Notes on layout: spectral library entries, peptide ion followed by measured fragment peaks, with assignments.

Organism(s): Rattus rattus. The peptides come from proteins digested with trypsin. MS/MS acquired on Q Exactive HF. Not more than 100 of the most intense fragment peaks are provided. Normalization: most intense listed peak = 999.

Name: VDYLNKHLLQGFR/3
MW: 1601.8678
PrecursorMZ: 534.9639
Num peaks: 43
115.086 78
119.049 72
120.080 214 imm. F
125.626 63
129.102 453
136.076 999 imm. Y
158.093 96 y1-NH3
169.096 285
175.119 316 y1
175.126 19
187.107 242 a2
198.125 74
206.081 63
209.092 77
215.102 131 b2
223.155 111 internal HL-CO
226.118 231
228.268 61
231.124 402
243.146 130 internal NK
249.160 158
251.102 446 internal DY-CO
251.150 177 internal HL
268.738 59
279.097 154 internal DY
303.533 75
346.225 84
362.186 122 y3-NH3
379.207 97 y3
435.752 104 y7^2+
471.123 74
507.270 187 y4
620.343 470 y5
621.360 89
638.338 117
698.167 87
733.436 520 y6
738.925 72
753.365 96
853.463 93 y7-NH3
870.495 526 y7
1043.897 79
1413.070 85
Confidence in the match: almost certain

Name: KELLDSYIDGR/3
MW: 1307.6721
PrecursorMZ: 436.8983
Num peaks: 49
91.055 66
98.984 32
100.051 27
101.072 24
110.072 51
112.087 43 imm. R-NH3
115.373 23
116.071 62
119.049 68
120.081 59
122.628 26
129.102 146
132.132 23
136.076 999 imm. Y
158.092 131 y1-NH3
167.246 24
173.909 29
175.105 28
175.119 101 y1
197.165 31
199.107 28
199.181 49
201.120 30
203.121 68
215.114 58 y2-NH3
223.108 92
229.119 37 internal LD
232.140 703 y2
240.134 44 b2-H2O
241.118 35 b2-NH3
258.923 29
280.154 30
312.131 35
327.166 29
330.141 59 y3-NH3
347.166 398 y3
349.529 27
353.218 49 b3-H2O
371.230 65 b3
460.251 222 y4
486.255 30
497.953 29
543.323 52
599.346 28 b5
623.312 46 y5
668.362 37 b6-H2O
686.366 49 b6
795.861 32
1256.111 33
Confidence in the match: almost certain

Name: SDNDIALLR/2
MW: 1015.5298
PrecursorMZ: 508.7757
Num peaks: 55
72.081 224
84.045 78
84.081 187
86.060 111
86.097 999 imm. L/I
87.056 481 imm. N
88.040 133 imm. D
101.071 54
106.915 64
110.072 134
112.087 82 imm. R-NH3
115.050 263
120.081 538
129.102 197
130.086 59
131.081 130
136.075 231
143.118 344
157.061 543
158.092 124 y1-NH3
161.387 53
171.076 130
175.071 413 a2
175.119 618 y1
184.071 95
185.128 131 internal IA
202.082 161 internal DN-CO
203.066 313 b2
212.067 58
230.077 219 internal DN
230.088 15
271.175 260 y2-NH3
278.113 59
288.202 179 y2
291.166 61
298.212 91 internal IAL
300.156 88 internal DIA
307.173 50
317.110 90 b3
334.463 64
345.104 82 internal DND
378.836 59
384.260 56 y3-NH3
397.101 113
401.285 295 y3
414.124 72 b4-H2O
414.177 29
414.197 69 internal NDIA
432.134 145 b4
472.324 995 y4
585.407 470 y5
677.168 75
700.429 159 y6
806.451 73
814.472 248 y7
Confidence in the match: highly likely

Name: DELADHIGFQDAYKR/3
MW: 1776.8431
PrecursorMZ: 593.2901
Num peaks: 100
129.065 56
129.102 285
130.086 41
133.060 49
136.075 128 imm. Y
139.050 49
141.065 48
147.112 109
154.049 79
156.076 114
157.060 62
157.133 54 internal LA-CO
172.060 70
175.119 509 y1
177.102 39
178.134 72
181.061 559
182.045 37
185.055 49
185.128 64 internal LA
197.128 313
199.071 241
200.055 51
206.129 58
207.113 66 internal AY-CO
215.139 416
217.082 999 a2
217.102 69
223.156 239 internal HI-CO
225.098 130 internal DH-CO
225.115 39
225.123 127
226.082 63
227.065 68 b2-H2O
229.117 37
235.108 50 internal AY
236.067 75
242.150 76
244.092 155 internal QD
245.077 769 b2
251.150 140 internal HI
253.093 378 internal DH
269.162 80 y4^2+
275.171 157
285.009 89
286.188 67 y2-NH3
296.135 56
300.156 104 internal LAD
303.215 97 y2
306.119 240
312.155 47
324.130 567 internal ADH
340.151 84 b3-H2O
352.123 50
353.182 148
355.070 81
358.162 68 b3
366.177 82 internal DHI
381.699 64 y6-H2O^2+
382.191 47 y6-NH3^2+
385.221 69
386.204 113
403.231 135
409.220 225
411.186 81 b4-H2O
419.206 48
422.205 70
437.215 288 internal LADH
449.255 40 y3-NH3
451.187 38
463.261 40
466.279 156 y3
468.211 109
481.282 38
494.240 54
516.315 166
519.220 38
522.304 91
537.315 449 y4
550.298 37
587.352 241
614.315 59
617.826 74 y10^2+
634.328 45 y5-H2O
635.321 47 y5-NH3
652.340 260 y5
681.286 56 b6
700.439 154
710.843 39 y12^2+
763.379 95 y6-NH3
780.403 134 y6
815.465 140
851.383 41 b8
926.489 53
927.469 105 y7
943.518 70
967.459 149 y8-NH3
977.119 38
984.491 849 y8
1097.574 288 y9
Confidence in the match: almost certain